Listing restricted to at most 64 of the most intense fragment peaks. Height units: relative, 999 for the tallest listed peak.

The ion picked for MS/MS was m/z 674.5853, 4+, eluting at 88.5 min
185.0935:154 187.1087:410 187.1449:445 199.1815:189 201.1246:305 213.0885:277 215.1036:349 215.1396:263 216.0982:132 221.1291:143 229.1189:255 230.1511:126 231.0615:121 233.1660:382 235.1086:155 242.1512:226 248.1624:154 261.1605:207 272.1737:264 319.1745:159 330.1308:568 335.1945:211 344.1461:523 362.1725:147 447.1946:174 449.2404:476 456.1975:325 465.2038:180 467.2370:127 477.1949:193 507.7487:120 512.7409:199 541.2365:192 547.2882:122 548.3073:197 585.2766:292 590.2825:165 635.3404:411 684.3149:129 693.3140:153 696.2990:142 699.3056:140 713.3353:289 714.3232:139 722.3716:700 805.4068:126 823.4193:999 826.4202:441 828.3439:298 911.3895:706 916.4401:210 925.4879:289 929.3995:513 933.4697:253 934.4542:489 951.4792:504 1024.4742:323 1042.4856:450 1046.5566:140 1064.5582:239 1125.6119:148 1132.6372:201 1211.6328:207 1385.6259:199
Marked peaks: 248.16 y2 +TK | 335.19 y3 +S | 449.24 y4 +N | 548.31 y5 +V | 635.34 y6 +S | 722.37 y7 +S | 823.42 y8 +T | 951.48 y9 +Q | 1064.56 y10 +I | 1211.63 y11 +F | 216.10 b2 +NT | 541.24 b5 +SHT | 699.31 b7 +GT | 929.40 b9 +ET | 465.20 b9(2+) | 1042.49 b10 +L | 1385.63 b13 +LDD | 693.31 b13(2+) | 230.15 y2-18 | 805.41 y8-18 | 933.47 y9-18 | 934.45 y9-17 | 467.24 y9-18(2+) | 1046.56 y10-18 | 925.49 y17-18(2+) | 911.39 b9-18 | 456.20 b9-18(2+) | 1024.47 b10-18 | 512.74 b10-18(2+) | 684.31 b13-18(2+) | 187.11 int. SV | 187.14 int. TL-28 | 201.12 int. LD-28 | 215.10 int. DV | 215.14 int. TL | 229.12 int. LD | 231.06 int. DD | 233.17 int. FI-28 | 242.15 int. IQ | 261.16 int. FI | 330.13 int. DDV | 344.15 int. LDD | 362.17 int. DVF
Matches:
1. NTSHTGTETLLDDVFIQTSSVNSTK (0.99)
Mods: none | Mass error: +5.1 ppm | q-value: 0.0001

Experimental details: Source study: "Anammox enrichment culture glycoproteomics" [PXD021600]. The study's record names Candidatus Kuenenia stuttgartensis and Candidatus Brocadia sapporoensis. Recorded for this sample: material: enrichment culture biomass. Protein digestion was performed with trypsin. Fragment spectra were generated by HCD and measured on Q Exactive.